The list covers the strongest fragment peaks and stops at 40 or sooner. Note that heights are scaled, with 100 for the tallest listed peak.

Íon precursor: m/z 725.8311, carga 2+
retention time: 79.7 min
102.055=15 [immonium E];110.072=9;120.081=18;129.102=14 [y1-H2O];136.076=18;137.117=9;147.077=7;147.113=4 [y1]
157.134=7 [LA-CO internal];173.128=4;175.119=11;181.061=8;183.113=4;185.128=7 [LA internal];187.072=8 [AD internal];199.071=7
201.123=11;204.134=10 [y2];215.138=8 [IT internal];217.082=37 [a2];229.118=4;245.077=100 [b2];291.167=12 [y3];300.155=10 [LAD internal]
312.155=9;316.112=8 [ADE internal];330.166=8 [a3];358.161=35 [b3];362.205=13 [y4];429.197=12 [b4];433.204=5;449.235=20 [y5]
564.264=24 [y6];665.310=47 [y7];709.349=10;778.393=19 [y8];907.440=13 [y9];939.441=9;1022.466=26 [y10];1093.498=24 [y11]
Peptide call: DELADEITN[Deamidated]SASGK
Posterior probability: 0.99
Lower-ranked matches: n/a
Mods: deamidation on N9 | Molecular formula: C58H95N15O28 | Share of listed intensity explained: 77% | Species: Homo sapiens | Neutral mass: 1449.648 Da

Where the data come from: This one is from Homo sapiens. Recorded for this sample: material: formalin-fixed paraffin-embedded tumor tissue; clinical group: diffuse large B-cell lymphoma; mixed: patient tumor and super-SILAC cell line standard; extract: tryptic peptides, strong anion exchange fractionation. The protease used was trypsin. Precursors were fragmented using HCD.